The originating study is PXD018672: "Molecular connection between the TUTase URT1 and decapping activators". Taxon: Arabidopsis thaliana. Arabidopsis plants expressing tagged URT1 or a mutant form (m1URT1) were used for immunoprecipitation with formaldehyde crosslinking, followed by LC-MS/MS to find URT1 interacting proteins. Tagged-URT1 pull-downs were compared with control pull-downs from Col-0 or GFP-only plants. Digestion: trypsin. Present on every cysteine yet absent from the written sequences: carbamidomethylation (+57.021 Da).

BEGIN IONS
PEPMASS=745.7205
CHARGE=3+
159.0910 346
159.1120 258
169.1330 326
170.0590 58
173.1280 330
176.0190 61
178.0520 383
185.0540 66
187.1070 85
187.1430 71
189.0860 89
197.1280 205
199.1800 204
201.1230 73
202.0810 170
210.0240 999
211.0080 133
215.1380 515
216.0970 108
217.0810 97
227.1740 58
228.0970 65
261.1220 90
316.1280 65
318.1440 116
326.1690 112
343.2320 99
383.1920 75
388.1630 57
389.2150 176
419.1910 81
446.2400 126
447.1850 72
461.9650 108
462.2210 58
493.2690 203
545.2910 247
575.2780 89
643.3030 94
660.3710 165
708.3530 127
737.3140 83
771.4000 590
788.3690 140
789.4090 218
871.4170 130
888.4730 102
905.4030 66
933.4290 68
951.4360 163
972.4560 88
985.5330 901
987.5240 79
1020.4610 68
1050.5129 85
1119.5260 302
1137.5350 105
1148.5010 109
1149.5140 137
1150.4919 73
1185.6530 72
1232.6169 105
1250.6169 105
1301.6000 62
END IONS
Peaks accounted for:
m/z 660.3710: y6
m/z 789.4090: y7
m/z 888.4730: y8
m/z 985.5330: y9
m/z 493.2690: y9++
m/z 1185.6530: y11
m/z 215.1380: b2
m/z 343.2320: b3
m/z 788.3690: b7
m/z 951.4360: b8
m/z 1050.5129: b9
m/z 1137.5350: b10
m/z 1250.6169: b11
m/z 771.4000: y7-H2O
m/z 197.1280: b2-H2O
m/z 933.4290: b8-H2O
m/z 1119.5260: b10-H2O
m/z 1232.6169: b11-H2O
m/z 187.1430: a2
m/z 318.1440: GPY internal
m/z 326.1690: PVE internal
m/z 383.1920: PVEG internal
m/z 389.2150: PYK internal
m/z 446.2400: GPYK internal
m/z 447.1850: EGPY internal
m/z 643.3030: PVEGPY internal
Top hit: LTKDQSDYVSIPVEGPYKPV
How sure: 0.99
Mods: none | Molecular formula: C102H159N23O33 | Calculated monoisotopic mass: 2234.1471 Da | Error: -3.3 ppm | Matched intensity: 47% | Bonds covered: 10 of 19 | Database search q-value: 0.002 | Peptide ends: one end was not made by the enzyme | Stretches of unproven order: L1-T2, D4-D7, G15-V20